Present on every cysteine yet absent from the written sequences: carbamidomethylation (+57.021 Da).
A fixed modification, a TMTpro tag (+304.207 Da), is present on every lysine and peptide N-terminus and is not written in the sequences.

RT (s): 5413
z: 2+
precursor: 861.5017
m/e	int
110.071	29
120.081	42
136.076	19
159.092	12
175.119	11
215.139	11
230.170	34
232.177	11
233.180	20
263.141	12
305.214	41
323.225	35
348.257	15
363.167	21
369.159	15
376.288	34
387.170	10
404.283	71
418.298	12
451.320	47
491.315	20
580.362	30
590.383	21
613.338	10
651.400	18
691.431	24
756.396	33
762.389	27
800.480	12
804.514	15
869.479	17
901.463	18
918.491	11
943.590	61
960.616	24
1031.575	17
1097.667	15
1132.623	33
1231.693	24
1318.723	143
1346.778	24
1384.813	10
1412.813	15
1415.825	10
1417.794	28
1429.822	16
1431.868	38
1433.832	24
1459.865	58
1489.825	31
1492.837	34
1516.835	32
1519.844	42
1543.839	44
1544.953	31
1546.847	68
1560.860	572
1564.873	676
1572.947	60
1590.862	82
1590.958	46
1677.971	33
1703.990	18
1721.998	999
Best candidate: VSVTIRPGMTLLM (prob. 0.99)
PTMs: only the fixed ones; Theoretical neutral mass: 1720.9904 Da; Precursor mass error: -0.9 ppm; Explained intensity: 45%; Backbone bonds with an ion: 9 of 12; From protein: D-dopachrome decarboxylase (Ddt, P80254); Order not fixed by the main ion series: P7-T10
Peak identities:
- 263.141: y2+
- 762.389: y7+
- 918.491: y8+
- 1031.575: y9+
- 1132.623: y10+
- 1231.693: y11+
- 1318.723: y12+
- 404.283: b1+
- 491.315: b2+
- 590.383: b3+
- 691.431: b4+
- 804.514: b5+
- 960.616: b6+
- 1346.778: b10+
- 1459.865: b11+
- 1572.947: b12+
- 901.463: y8-NH3+
- 943.590: b6-NH3+
- 1097.667: b8-NH3+
- 376.288: a1+
- 1431.868: a11+
- 1544.953: a12+
- 1721.998: p+
- 305.214: cleaved tag

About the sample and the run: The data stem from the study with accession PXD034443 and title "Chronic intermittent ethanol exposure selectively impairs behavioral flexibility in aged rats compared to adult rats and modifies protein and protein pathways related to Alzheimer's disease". Derived from Rattus norvegicus. The peptides result from digestion with trypsin. The spectra were recorded on Q Exactive HF.